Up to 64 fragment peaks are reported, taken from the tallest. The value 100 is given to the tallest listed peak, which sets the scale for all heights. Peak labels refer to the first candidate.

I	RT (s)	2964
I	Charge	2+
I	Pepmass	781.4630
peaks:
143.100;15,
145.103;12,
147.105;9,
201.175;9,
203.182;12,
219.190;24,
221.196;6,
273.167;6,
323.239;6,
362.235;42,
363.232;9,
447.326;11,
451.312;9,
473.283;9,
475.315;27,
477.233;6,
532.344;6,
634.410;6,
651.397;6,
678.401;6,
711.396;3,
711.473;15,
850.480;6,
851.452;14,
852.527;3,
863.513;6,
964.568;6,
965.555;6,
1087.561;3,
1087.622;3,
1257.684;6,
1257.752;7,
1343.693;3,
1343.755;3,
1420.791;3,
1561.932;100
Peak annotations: {"b1+": 362.24, "a2+": 447.33, "y1+": 451.31, "b2+": 475.32, "b3+": 532.34, "y3+": 711.47, "b6+": 851.45, "y7+": 1087.62, "precursor+": 1561.93}
ID: (itraq8)-GIGFGDIFK(itraq8), high, 95%
Modifications: an iTRAQ 8-plex tag on the N-terminus and an iTRAQ 8-plex tag on K9
Chemical formula: C60[13C]14H116N16[15N]2O18
Calculated monoisotopic mass: 1560.9125 Da
Mass error: -0.7 ppm
Share of listed intensity explained: 54%
Bonds covered: 5 of 8
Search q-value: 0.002
Measured neutral mass: 1560.911 Da
Stretches of unproven order: F4-D6, I7-F8

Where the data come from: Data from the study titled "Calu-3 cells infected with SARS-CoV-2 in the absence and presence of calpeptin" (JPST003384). The sample originates from Homo sapiens. The sample: strain: Calu-3; material: cells. Digestion protease: trypsin. Measured on TripleTOF 5600.